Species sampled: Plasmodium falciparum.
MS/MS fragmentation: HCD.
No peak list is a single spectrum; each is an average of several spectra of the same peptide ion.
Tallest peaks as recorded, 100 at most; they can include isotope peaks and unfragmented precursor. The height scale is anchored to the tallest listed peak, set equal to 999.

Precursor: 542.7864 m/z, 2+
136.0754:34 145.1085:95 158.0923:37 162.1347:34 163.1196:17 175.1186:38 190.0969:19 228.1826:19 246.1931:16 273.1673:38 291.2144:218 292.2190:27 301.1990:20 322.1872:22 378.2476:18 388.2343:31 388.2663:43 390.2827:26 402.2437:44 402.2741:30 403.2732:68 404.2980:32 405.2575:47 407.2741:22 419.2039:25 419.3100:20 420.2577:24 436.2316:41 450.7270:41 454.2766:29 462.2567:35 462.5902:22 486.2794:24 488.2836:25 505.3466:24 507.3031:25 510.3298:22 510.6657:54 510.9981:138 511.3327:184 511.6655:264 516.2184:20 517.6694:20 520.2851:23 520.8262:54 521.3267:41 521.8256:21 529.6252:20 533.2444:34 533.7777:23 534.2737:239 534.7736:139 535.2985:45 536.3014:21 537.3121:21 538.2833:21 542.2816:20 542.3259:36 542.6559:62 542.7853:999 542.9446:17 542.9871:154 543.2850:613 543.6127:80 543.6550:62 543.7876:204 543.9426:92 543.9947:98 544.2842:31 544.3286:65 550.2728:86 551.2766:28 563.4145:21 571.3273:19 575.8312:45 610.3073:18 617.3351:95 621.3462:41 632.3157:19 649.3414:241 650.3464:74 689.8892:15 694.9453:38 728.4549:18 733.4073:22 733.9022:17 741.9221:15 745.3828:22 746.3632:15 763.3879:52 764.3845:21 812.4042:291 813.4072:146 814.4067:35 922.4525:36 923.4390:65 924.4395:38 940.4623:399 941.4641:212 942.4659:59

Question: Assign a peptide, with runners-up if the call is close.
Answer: (itraq4)-QYVNNFR - very high

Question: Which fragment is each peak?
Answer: 175.1186 [y(1)] | 322.1872 [y(2)] | 550.2728 [y(4)] | 812.4042 [y(6)] | 273.1673 [b(1)] | 436.2316 [b(2)] | 535.2985 [b(3)] | 649.3414 [b(4)] | 763.3879 [b(5)] | 158.0923 [y(1)-NH3] | 533.2444 [y(4)-NH3] | 419.2039 [b(2)-NH3] | 632.3157 [b(4)-NH3] | 746.3632 [b(5)-NH3] | 507.3031 [a(3)] | 621.3462 [a(4)] | 533.7777 [precursor-H2O^2+] | 534.2737 [precursor-NH3^2+] | 542.7853 [precursor^2+] | 136.0754 [imm. Y] | 145.1085 [tag ion] | 534.7736 [precursor-NH3^2+ M+1] | 536.3014 [b(3) M+1] | 543.2850 [precursor^2+ M+1] | 543.7876 [precursor^2+ M+2] | 544.2842 [precursor^2+ M+3] | 551.2766 [y(4) M+1] | 650.3464 [b(4) M+1] | 764.3845 [b(5) M+1] | 813.4072 [y(6) M+1] | 814.4067 [y(6) M+2]

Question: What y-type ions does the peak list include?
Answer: y1, y2, y4 and y6.

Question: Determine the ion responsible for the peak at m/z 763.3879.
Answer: At m/z 763.3879 the ion is b(5), which denotes the first 5 residues (QYVNN), charge 1+.

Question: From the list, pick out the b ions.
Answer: b1, b2, b3, b4 and b5.